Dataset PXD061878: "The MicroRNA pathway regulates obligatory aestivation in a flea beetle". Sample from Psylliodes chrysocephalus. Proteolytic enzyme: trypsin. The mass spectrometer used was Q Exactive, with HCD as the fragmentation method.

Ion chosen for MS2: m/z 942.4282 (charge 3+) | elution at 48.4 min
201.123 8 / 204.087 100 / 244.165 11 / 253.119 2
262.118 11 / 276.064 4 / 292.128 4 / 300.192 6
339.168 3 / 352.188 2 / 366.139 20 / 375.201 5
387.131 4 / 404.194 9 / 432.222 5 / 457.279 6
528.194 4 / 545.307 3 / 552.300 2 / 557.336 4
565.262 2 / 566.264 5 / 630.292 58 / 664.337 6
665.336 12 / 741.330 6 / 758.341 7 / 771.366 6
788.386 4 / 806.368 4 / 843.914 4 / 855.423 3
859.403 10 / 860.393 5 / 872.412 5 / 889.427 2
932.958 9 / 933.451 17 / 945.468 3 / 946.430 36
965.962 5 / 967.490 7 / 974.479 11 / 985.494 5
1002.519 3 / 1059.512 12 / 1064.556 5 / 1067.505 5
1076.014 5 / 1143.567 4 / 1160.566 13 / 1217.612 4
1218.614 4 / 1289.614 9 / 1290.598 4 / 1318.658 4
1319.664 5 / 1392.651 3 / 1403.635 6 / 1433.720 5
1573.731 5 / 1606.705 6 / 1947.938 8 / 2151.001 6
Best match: FNLGLNETISTQPEC(+57.02)PK plus an N-glycan near 876 Da; its composition is open, taking the precursor as the M+1 isotope peak (90%)
Measured neutral mass: 2824.263 Da
Peak assignments:
201.123 8 <int(IS)> / 204.087 100 <ox HexNAc> / 244.165 11 <y2> / 253.119 2 <?>
262.118 11 <b2> / 276.064 4 <?> / 292.128 4 <?> / 300.192 6 <?>
339.168 3 <?> / 352.188 2 <?> / 366.139 20 <ox HexHexNAc> / 375.201 5 <b3>
387.131 4 <int(PEC(+57.02))> / 404.194 9 <y3> / 432.222 5 <b4> / 457.279 6 <?>
528.194 4 <ox Hex2HexNAc> / 545.307 3 <b5> / 552.300 2 <?> / 557.336 4 <?>
565.262 2 <?> / 566.264 5 <?> / 630.292 58 <y5> / 664.337 6 <?>
665.336 12 <?> / 741.330 6 <y6-NH3> / 758.341 7 <y6> / 771.366 6 <b7-NH3>
788.386 4 <b7> / 806.368 4 <?> / 843.914 4 <y15^2> / 855.423 3 <?>
859.403 10 <y7> / 860.393 5 <?> / 872.412 5 <b8-NH3> / 889.427 2 <b8>
932.958 9 <?> / 933.451 17 <?> / 945.468 3 <?> / 946.430 36 <y8>
965.962 5 <?> / 967.490 7 <?> / 974.479 11 <Y0^2> / 985.494 5 <b9-NH3>
1002.519 3 <b9> / 1059.512 12 <y9> / 1064.556 5 <?> / 1067.505 5 <?>
1076.014 5 <Y1^2> / 1143.567 4 <?> / 1160.566 13 <y10> / 1217.612 4 <?>
1218.614 4 <?> / 1289.614 9 <y11> / 1290.598 4 <?> / 1318.658 4 <b12>
1319.664 5 <b12 iso1> / 1392.651 3 <?> / 1403.635 6 <y12> / 1433.720 5 <?>
1573.731 5 <y14> / 1606.705 6 <?> / 1947.938 8 <Y0> / 2151.001 6 <Y1>